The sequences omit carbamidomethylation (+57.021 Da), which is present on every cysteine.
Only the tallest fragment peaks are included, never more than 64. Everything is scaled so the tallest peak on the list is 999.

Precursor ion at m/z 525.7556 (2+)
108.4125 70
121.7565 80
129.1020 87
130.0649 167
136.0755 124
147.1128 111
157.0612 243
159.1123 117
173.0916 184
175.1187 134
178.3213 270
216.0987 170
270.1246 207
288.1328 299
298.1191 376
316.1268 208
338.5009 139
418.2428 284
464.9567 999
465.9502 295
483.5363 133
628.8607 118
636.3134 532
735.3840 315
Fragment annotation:
175.1187 → y1
418.2428 → y4
636.3134 → y6
735.3840 → y7
316.1268 → b2
298.1191 → b2-H2O
288.1328 → a2
Possible peptides: {"EWVSMAATR": "firm, 99%"}
Modified residues: none; Calculated mass: 1049.4964 Da; Mass error: +0.2 ppm; Matched intensity: 38%; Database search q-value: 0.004

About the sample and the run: Sample organism: Xenopus laevis. Conditions of this sample: material: egg extract replicating chromatin; fraction: band 06. Protease for the digest: trypsin. Instrument = Orbitrap Fusion Lumos.